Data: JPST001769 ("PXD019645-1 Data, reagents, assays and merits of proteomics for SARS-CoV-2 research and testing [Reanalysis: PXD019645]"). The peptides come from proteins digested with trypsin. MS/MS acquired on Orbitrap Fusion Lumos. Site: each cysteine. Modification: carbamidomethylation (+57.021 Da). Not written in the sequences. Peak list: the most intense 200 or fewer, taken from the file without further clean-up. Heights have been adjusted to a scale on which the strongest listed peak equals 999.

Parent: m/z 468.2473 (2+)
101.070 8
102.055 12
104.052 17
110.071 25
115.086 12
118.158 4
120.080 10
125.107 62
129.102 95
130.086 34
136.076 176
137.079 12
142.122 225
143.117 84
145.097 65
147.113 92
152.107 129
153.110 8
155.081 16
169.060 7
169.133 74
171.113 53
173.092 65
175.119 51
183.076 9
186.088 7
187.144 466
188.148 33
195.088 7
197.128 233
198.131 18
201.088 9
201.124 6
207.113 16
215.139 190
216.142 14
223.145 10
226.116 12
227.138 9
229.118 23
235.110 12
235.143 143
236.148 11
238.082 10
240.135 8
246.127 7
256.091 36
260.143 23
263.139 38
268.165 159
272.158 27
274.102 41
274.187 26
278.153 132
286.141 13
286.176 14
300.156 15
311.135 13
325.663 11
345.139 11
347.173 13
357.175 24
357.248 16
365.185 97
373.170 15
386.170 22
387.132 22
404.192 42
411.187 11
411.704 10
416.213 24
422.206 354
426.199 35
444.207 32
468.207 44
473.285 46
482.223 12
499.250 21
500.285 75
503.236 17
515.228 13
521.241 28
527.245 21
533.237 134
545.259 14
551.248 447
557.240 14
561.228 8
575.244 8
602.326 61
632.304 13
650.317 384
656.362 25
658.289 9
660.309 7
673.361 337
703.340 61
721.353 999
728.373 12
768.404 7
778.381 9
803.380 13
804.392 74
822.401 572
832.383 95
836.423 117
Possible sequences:
#1 LTAVEGSMK | almost certain, 99%
Modifications: none; Theoretical neutral mass: 934.4794 Da; Share of listed intensity explained: 69%; Measured neutral mass: 934.480 Da; Order not fixed by the main ion series: none
Matched peaks: 147.113 y(1), 278.153 y(2), 365.185 y(3), 422.206 y(4), 551.248 y(5), 650.317 y(6), 325.663 y(6)^2+, 721.353 y(7), 822.401 y(8), 411.704 y(8)^2+, 215.139 b(2), 286.176 b(3), 129.102 y(1)-H2O, 130.086 y(1)-NH3, 260.143 y(2)-H2O, 347.173 y(3)-H2O, 404.192 y(4)-H2O, 533.237 y(5)-H2O, 632.304 y(6)-H2O, 703.340 y(7)-H2O, 804.392 y(8)-H2O, 197.128 b(2)-H2O, 268.165 b(3)-H2O, 187.144 a(2), 143.117 int(AV-CO), 145.097 int(TA-CO), 155.081 int(TA-H2O), 171.113 int(AV), 173.092 int(TA), 201.124 int(VE-CO), 229.118 int(VE), 256.091 int(EGS-H2O), 272.158 int(TAV), 274.102 int(EGS), 286.141 int(VEG), 300.156 int(AVE), 357.175 int(AVEG), 373.170 int(VEGS), 102.055 immonium E, 104.052 immonium M, 188.148 a(2) M+1, 198.131 b(2)-H2O M+1, 216.142 b(2) M+1